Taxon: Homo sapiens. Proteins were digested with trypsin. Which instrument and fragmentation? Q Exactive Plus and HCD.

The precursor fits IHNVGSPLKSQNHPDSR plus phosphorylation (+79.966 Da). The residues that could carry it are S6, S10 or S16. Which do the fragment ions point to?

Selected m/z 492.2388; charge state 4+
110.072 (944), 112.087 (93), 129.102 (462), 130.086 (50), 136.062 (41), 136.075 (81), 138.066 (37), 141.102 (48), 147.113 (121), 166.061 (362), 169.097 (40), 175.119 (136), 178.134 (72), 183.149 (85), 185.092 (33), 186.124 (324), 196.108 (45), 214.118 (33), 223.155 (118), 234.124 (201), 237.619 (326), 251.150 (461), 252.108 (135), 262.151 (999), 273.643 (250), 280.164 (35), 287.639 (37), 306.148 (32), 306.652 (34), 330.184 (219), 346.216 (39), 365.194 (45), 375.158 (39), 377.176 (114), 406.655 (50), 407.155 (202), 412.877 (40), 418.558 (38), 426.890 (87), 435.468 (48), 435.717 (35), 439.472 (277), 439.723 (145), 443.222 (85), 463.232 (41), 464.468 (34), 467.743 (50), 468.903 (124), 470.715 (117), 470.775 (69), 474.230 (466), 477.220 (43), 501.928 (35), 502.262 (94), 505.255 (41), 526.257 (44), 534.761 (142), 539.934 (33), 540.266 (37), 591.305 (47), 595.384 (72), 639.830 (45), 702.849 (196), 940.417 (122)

The modification is on S6: IHNVGS[+79.9663]PLKSQNHPDSR. The assignment to S6 agrees with y8^2 at 470.715, y9^2 at 534.761 and y8 at 940.417, while the assignment to S10 does not. There is a fit between y4^2 at 237.619, y2 at 262.151 and y4 at 474.230 and S6, and none between y4^2 at 237.619, y2 at 262.151 and y4 at 474.230 and S16.

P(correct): 99%
Explained peaks: y1 at 175.119, y2 at 262.151, y3 at 377.176, y4 at 474.230, y4^2 at 237.619, y5^2 at 306.148, y8 at 940.417, y8^2 at 470.715, y9^2 at 534.761, y10^2 at 591.305, y11^2 at 639.830, y11^3 at 426.890, b2 at 251.150, b3 at 365.194, y13-H3PO4^2 at 702.849, a2 at 223.155, precursor-H3PO4^4 at 467.743, int. NV-CO at 186.124, int. NV at 214.118, int. HN at 252.108, int. QNHP at 477.220, imm(H) at 110.072, imm(R-NH3) at 112.087